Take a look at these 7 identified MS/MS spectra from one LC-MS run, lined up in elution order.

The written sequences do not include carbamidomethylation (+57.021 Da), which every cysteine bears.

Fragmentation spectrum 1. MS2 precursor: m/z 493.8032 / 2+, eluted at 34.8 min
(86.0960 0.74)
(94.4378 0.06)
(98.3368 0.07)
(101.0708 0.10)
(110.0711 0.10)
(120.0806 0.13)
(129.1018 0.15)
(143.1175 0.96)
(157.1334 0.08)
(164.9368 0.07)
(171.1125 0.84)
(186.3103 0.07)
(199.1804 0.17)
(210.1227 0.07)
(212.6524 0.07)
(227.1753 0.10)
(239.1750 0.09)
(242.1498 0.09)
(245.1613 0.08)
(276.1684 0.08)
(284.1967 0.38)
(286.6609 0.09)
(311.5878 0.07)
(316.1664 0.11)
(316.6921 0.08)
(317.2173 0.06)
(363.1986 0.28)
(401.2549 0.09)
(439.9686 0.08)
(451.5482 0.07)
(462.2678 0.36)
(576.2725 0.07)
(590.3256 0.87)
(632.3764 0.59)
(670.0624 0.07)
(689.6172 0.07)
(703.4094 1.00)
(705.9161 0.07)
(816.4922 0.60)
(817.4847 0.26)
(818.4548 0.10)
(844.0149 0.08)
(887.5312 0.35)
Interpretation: VALLQVSTR
Confidence in the match: very high, 99%
Peak labels:
- immonium L/I, 86.0960
- immonium Q, 101.0708
- a2+, 143.1175
- b2+, 171.1125
- internal LL-CO, 199.1804
- internal LL, 227.1753
- internal LQ, 242.1498
- y2+, 276.1684
- b3+, 284.1967
- y5-H2O++, 286.6609
- y3+, 363.1986
- y4+, 462.2678
- y5+, 590.3256
- y6+, 703.4094
- y7+, 816.4922
- y8+, 887.5312

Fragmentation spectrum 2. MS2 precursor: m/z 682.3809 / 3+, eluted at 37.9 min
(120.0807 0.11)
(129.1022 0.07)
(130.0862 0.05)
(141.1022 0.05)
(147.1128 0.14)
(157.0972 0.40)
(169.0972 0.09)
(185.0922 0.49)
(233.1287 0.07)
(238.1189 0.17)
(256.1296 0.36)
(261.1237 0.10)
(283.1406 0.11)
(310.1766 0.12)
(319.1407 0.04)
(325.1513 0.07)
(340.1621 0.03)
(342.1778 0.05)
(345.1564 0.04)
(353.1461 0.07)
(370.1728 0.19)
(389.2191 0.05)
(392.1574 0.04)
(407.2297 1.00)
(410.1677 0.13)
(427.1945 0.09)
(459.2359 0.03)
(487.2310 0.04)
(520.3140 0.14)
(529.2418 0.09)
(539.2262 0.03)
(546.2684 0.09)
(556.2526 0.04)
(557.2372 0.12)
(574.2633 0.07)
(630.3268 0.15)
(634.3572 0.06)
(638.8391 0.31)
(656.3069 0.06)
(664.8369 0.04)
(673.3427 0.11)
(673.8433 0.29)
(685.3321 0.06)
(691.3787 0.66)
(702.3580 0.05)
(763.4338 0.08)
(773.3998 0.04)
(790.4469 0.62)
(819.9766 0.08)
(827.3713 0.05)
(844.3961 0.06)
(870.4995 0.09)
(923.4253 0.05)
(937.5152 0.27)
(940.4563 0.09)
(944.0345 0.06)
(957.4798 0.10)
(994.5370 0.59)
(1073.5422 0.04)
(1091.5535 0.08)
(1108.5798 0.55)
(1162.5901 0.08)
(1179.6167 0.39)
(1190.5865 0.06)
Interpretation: SAFTLEEVKVDRPELIAK
Confidence in the match: high, 90%
Peak labels:
- immonium F, 120.0807
- y1-H2O+, 129.1022
- y1-NH3+, 130.0862
- y1+, 147.1128
- y13++, 763.4338
- y14++, 819.9766
- y15++, 870.4995
- y16++, 944.0345
Probably mixed in: SPANGFVGNLPYK (2+), giving b2+ 185.0922, b3+ 256.1296, y2+ 310.1766, b4+ 370.1728, y3+ 407.2297, b5+ 427.1945, y4+ 520.3140, b6+ 574.2633, y5+ 634.3572, y6+ 691.3787, y7+ 790.4469, b9+ 844.3961, y8+ 937.5152, b10+ 957.4798, y9+ 994.5370, y10+ 1108.5798, y11+ 1179.6167

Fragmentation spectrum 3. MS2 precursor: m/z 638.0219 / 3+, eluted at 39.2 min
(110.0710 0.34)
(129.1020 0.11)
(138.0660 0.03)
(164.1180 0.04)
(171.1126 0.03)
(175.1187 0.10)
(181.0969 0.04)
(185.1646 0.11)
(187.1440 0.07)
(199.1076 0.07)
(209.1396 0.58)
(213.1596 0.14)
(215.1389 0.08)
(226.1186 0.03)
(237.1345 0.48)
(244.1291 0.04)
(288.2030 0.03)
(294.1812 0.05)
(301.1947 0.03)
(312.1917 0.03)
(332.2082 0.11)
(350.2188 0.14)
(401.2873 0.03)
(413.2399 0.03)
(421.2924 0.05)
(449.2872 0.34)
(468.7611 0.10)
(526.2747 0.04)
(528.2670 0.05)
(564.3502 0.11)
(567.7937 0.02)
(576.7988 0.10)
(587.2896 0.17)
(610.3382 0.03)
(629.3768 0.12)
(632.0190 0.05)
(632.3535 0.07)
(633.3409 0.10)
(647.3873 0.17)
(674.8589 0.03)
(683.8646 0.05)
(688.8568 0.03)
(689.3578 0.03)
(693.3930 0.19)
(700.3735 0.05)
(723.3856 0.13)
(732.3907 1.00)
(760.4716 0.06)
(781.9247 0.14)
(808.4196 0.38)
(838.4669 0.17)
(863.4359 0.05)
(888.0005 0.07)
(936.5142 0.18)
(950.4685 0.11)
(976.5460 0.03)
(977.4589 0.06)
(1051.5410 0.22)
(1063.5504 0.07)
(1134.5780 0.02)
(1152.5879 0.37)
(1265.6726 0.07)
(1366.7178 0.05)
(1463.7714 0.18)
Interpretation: HVLVPTITDKDEYLLR
Confidence in the match: very high, 99%
Peak labels:
- immonium H, 110.0710
- internal PT-CO, 171.1126
- y1+, 175.1187
- internal PT-H2O, 181.0969
- internal VL-CO, 185.1646
- internal TI-CO, 187.1440
- internal PT, 199.1076
- a2+, 209.1396
- internal VL, 213.1596
- internal TI, 215.1389
- b2+, 237.1345
- internal DK, 244.1291
- y2+, 288.2030
- internal PTI-H2O, 294.1812
- internal PTI, 312.1917
- b3-H2O+, 332.2082
- b3+, 350.2188
- y3+, 401.2873
- internal PTIT, 413.2399
- a4+, 421.2924
- b4+, 449.2872
- y7++, 468.7611
- y8++, 526.2747
- internal PTITD, 528.2670
- y4+, 564.3502
- y9-H2O++, 567.7937
- y9++, 576.7988
- b11++, 610.3382
- b6-H2O+, 629.3768
- prec-H2O+++, 632.0190
- prec-NH3+++, 632.3535
- y10++, 633.3409
- b6+, 647.3873
- b12++, 674.8589
- y11++, 683.8646
- y5+, 693.3930
- y12-H2O++, 723.3856
- y12++, 732.3907
- b7+, 760.4716
- y13++, 781.9247
- y6+, 808.4196
- y14++, 838.4669
- y15++, 888.0005
- y7+, 936.5142
- b9+, 976.5460
- y8+, 1051.5410
- y9-H2O+, 1134.5780
- y9+, 1152.5879
- y10+, 1265.6726
- y11+, 1366.7178
- y12+, 1463.7714

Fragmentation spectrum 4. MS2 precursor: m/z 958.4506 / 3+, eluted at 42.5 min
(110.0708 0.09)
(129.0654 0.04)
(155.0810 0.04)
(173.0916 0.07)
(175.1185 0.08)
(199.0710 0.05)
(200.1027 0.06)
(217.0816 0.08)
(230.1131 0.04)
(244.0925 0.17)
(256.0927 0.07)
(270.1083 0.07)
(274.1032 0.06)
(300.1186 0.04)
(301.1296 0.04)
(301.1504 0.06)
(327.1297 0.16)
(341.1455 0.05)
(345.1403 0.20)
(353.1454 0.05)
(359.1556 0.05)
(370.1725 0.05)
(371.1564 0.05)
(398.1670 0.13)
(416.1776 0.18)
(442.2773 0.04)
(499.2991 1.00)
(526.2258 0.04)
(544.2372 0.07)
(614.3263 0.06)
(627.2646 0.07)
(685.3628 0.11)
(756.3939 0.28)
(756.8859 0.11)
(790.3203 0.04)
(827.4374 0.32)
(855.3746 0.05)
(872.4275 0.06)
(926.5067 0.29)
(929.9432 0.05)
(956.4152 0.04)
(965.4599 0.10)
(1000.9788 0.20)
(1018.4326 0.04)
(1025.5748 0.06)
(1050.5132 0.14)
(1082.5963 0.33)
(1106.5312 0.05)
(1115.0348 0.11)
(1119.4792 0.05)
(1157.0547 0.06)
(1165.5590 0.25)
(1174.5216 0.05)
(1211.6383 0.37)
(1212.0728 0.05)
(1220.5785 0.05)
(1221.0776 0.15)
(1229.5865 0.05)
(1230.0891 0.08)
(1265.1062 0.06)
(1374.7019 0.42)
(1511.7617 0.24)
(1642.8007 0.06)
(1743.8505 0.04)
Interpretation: AGDTAQTEVAADTMHYEGVVAAADGPGIR
Confidence in the match: very high, 99%
Peak labels:
- immonium H, 110.0708
- b2+, 129.0654
- internal GP, 155.0810
- internal TA, 173.0916
- y1+, 175.1185
- internal DT-H2O, 199.0710
- internal AQ, 200.1027
- internal DT, 217.0816
- internal QT, 230.1131
- b3+, 244.0925
- internal GDT-H2O, 256.0927
- internal DGP, 270.1083
- internal GDT, 274.1032
- internal HY, 301.1296
- internal TAQ, 301.1504
- b4-H2O+, 327.1297
- internal ADGP, 341.1455
- b4+, 345.1403
- internal QTE, 359.1556
- b5-H2O+, 398.1670
- b5+, 416.1776
- y4+, 442.2773
- y5+, 499.2991
- b6-H2O+, 526.2258
- b6+, 544.2372
- y6+, 614.3263
- y7+, 685.3628
- y8+, 756.3939
- y9+, 827.4374
- y17++, 872.4275
- y10+, 926.5067
- y18++, 929.9432
- y19++, 965.4599
- y20++, 1000.9788
- y11+, 1025.5748
- y21++, 1050.5132
- y12+, 1082.5963
- y22-NH3++, 1106.5312
- y22++, 1115.0348
- y23-NH3++, 1157.0547
- y23++, 1165.5590
- y13+, 1211.6383
- y24-H2O++, 1220.5785
- y24-NH3++, 1221.0776
- y24++, 1229.5865
- y24++ isotope, 1230.0891
- y25++, 1265.1062
- y14+, 1374.7019
- y15+, 1511.7617
- y16+, 1642.8007
- y17+, 1743.8505

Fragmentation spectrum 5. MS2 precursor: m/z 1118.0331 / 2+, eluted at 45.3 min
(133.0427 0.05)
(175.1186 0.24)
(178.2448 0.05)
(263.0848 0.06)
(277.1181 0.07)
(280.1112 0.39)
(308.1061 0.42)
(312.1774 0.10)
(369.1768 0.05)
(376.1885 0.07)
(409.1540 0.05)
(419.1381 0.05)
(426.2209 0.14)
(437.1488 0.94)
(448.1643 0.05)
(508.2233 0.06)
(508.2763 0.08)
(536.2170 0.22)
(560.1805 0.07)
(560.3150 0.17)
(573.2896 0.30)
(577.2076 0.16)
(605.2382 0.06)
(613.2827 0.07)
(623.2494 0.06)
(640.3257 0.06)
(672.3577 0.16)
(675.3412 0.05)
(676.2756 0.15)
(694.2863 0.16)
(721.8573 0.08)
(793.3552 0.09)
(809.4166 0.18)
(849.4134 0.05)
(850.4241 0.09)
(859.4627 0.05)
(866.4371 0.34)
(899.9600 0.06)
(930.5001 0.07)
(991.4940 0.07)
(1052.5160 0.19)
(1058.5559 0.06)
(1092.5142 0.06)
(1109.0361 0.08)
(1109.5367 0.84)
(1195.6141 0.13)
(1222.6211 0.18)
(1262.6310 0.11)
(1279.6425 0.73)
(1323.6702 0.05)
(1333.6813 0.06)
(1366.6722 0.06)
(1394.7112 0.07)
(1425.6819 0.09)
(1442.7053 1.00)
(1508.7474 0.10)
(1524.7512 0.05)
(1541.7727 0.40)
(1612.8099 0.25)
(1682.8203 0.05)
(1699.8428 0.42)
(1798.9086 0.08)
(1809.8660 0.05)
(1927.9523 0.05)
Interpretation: CFEVSAVYGLGWGHVFNHR
Confidence in the match: very high, 99%
Peak labels:
- a1+, 133.0427
- y1+, 175.1186
- internal FE, 277.1181
- a2+, 280.1112
- b2+, 308.1061
- y2+, 312.1774
- internal FEV, 376.1885
- a3+, 409.1540
- b3-H2O+, 419.1381
- y3+, 426.2209
- b3+, 437.1488
- a4+, 508.2233
- b4+, 536.2170
- y4+, 573.2896
- b5-H2O+, 605.2382
- b5+, 623.2494
- y11++, 640.3257
- y5+, 672.3577
- b6-H2O+, 676.2756
- b6+, 694.2863
- y12++, 721.8573
- b7+, 793.3552
- y6+, 809.4166
- y7-NH3+, 849.4134
- y15++, 850.4241
- y7+, 866.4371
- y16++, 899.9600
- y8+, 1052.5160
- y9-NH3+, 1092.5142
- y9+, 1109.5367
- y10+, 1222.6211
- y11+, 1279.6425
- y12-NH3+, 1425.6819
- y12+, 1442.7053
- y13-NH3+, 1524.7512
- y13+, 1541.7727
- y14+, 1612.8099
- y15-NH3+, 1682.8203
- y15+, 1699.8428
- y16+, 1798.9086
- y17+, 1927.9523
Probably mixed in: TPDLDAINAQHQAALDALNSR (2+), giving y5+ 560.3150, b6+ 613.2827, y6+ 675.3412, y8+ 859.4627, y9+ 930.5001, y10+ 1058.5559, y11+ 1195.6141, y12+ 1323.6702, y13+ 1394.7112, y14+ 1508.7474

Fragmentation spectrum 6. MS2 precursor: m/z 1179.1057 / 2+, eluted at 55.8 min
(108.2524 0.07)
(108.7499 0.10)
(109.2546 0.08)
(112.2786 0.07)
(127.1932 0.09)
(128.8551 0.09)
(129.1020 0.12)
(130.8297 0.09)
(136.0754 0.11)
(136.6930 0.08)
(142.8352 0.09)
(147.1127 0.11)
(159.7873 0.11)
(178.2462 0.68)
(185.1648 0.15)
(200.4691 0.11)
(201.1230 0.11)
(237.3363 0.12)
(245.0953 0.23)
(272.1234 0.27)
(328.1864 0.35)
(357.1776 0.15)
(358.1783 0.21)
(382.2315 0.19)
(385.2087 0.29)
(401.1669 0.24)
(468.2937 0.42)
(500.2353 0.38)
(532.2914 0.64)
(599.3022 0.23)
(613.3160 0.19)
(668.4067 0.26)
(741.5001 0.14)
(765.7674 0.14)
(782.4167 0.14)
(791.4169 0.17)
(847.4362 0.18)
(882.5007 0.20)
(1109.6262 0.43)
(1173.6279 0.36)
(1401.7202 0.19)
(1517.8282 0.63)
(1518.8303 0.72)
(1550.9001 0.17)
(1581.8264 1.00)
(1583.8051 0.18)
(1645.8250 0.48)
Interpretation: IVDIDGVPM(+15.99)LDGGIVDSIPLM(+15.99)R
Confidence in the match: high, 90%
Peak labels:
- a2+, 185.1648
- internal DGV, 272.1234
- b3+, 328.1864
- internal PM(+15.99)L, 358.1783
- internal IDGV, 385.2087
- internal DIDG, 401.1669
- y4-CH4SO+, 468.2937
- y4+, 532.2914
- b6+, 613.3160
- y6-CH4SO+, 668.4067
- y7+, 847.4362
- y8-CH4SO+, 882.5007
- y11-CH4SO+, 1109.6262
- y11+, 1173.6279
- y15-CH4SO+, 1581.8264
- y15+, 1645.8250

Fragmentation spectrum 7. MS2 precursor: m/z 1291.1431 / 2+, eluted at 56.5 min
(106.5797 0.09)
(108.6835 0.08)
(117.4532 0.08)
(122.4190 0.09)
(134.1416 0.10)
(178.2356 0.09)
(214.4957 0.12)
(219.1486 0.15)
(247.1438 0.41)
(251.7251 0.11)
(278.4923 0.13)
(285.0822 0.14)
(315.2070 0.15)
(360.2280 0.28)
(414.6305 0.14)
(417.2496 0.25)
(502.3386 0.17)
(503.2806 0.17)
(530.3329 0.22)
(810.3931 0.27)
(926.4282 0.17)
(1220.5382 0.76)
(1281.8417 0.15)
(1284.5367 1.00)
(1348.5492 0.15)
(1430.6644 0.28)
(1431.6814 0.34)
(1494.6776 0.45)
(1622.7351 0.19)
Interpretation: VFILGIGSTAGAPIPM(+15.99)DDGSYLQDK
Confidence in the match: high, 90%
Peak labels:
- a2+, 219.1486
- b2+, 247.1438
- b3+, 360.2280
- a5+, 502.3386
- y4+, 503.2806
- b5+, 530.3329
- y7+, 810.3931
- y11-CH4SO+, 1220.5382
- y11+, 1284.5367
- y13+, 1494.6776
- y15+, 1622.7351

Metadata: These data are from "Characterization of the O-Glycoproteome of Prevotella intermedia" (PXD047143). Taxonomy: Prevotella intermedia ATCC 25611 = DSM 20706. Sample conditions: strain: ATCC 25611. Cleavage enzyme: trypsin. These spectra were measured on Orbitrap Fusion Lumos.